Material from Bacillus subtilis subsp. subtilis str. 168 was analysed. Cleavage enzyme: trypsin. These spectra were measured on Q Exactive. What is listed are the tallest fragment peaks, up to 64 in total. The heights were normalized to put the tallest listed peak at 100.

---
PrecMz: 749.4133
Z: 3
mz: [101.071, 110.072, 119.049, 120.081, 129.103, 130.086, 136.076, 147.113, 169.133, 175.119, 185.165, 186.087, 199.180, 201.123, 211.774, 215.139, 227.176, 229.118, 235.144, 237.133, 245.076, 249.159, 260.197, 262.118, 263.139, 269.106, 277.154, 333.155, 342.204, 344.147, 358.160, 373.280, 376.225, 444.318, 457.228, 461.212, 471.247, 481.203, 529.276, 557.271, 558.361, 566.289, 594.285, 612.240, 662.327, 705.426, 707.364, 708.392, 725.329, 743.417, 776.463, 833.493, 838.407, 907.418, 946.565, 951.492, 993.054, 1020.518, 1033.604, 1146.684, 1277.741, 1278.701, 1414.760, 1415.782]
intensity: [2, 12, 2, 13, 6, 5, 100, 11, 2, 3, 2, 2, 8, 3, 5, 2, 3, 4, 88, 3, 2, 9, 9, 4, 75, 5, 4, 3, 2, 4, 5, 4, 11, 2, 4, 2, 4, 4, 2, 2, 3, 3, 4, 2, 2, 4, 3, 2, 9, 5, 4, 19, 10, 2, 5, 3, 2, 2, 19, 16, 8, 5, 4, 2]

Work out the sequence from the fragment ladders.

At charge 3+, a precursor m/z of 749.4133 gives a neutral mass of 2245.218 Da.

y series, read from the C-terminus, starting from water plus a proton (19.018):
y1 147.113: +128.095 = K
y2 260.197: +113.084 = L/I
y3 373.280: +113.083 = L/I
y4 444.318: +71.038 = A
y5 558.361: +114.043 = N
y6 705.426: +147.065 = F
y7 776.463: +71.037 = A
y8 833.493: +57.030 = G
y9 946.565: +113.072 = L/I
y10 1033.604: +87.039 = S
y11 1146.684: +113.080 = L/I
y12 1277.741: +131.057 = M
Last y -> MH+ (whole peptide): 968.48 = a gap (residues unknown)

For the b series, read from the N-terminus and start from a proton (1.007):
b2 263.139: +262.132 = a gap, perhaps V + Y
b3 376.225: +113.086 = L/I

The complement of y 1277.741 lies 593.27 from b 376.225: a gap (residues unknown)

So far the sequence reads <262.132>L<593.27>MLSLGAFNALLK, with masses in place of the unread parts. Any L could be I.

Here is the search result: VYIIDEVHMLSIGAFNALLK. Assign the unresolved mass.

262.132: VY, 262.132 by calculation
593.27: IDEVH, 593.281 by calculation
The whole peptide comes to 2245.218 Da, against 2245.218 measured.

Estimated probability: 99%
Ions assigned:
- y1+, 147.11
- y2+, 260.20
- y3+, 373.28
- y4+, 444.32
- y5+, 558.36
- y6+, 705.43
- y7+, 776.46
- y8+, 833.49
- y9+, 946.57
- y10+, 1033.60
- y11+, 1146.68
- y12+, 1277.74
- y13+, 1414.76
- b2+, 263.14
- b3+, 376.23
- b12++, 707.36
- y1-H2O+, 129.10
- y1-NH3+, 130.09
- b8-H2O+, 951.49
- a2+, 235.14
- p-H2O+++, 743.42
- NA internal, 186.09
- II-CO internal, 199.18
- LS internal, 201.12
- II internal, 227.18
- ID internal, 229.12
- VH internal, 237.13
- DE internal, 245.08
- YI-CO internal, 249.16
- FN internal, 262.12
- HM internal, 269.11
- YI internal, 277.15
- AFN internal, 333.16
- IID internal, 342.20
- DEV internal, 344.15
- IDE internal, 358.16
- IDEV internal, 457.23
- IIDE internal, 471.25
- DEVH internal, 481.20
- imm(H), 110.07
- imm(F), 120.08
- imm(Y), 136.08